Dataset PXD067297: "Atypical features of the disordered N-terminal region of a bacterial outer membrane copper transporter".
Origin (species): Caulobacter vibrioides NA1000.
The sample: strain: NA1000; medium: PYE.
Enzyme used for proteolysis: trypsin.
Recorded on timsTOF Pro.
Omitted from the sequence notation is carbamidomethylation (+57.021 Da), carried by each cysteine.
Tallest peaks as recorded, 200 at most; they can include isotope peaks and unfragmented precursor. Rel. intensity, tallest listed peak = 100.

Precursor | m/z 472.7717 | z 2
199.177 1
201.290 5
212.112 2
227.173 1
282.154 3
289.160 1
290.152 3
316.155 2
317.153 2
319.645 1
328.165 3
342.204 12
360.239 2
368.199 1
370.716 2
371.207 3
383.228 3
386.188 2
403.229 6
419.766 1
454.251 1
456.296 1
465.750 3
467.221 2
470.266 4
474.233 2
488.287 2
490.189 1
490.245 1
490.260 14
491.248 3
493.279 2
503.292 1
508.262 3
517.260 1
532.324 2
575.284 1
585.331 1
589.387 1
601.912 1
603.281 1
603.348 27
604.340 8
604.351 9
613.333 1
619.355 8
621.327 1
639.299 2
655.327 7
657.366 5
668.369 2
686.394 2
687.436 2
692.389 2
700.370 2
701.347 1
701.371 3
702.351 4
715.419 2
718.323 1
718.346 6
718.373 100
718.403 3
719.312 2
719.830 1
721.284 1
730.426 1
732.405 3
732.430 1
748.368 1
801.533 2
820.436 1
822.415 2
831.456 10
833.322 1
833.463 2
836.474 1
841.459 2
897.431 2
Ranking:
1. LIDLSLDR: 99%
Formula: C41H73N11O14; Calculated monoisotopic mass: 943.5338 Da; Matched intensity: 55%; Backbone bonds with an ion: 5 of 7; Residues the ladder does not order: L6-R8
Peak labels:
a(2): 199.177
b(2): 227.173
b(3): 342.204
y(3): 403.229
y(4): 490.260
y(5)-H2O: 585.331
y(5): 603.348
y(5) 13C: 604.351
y(6)-H2O: 700.370
y(6)-NH3: 701.347
y(6): 718.373
y(7): 831.456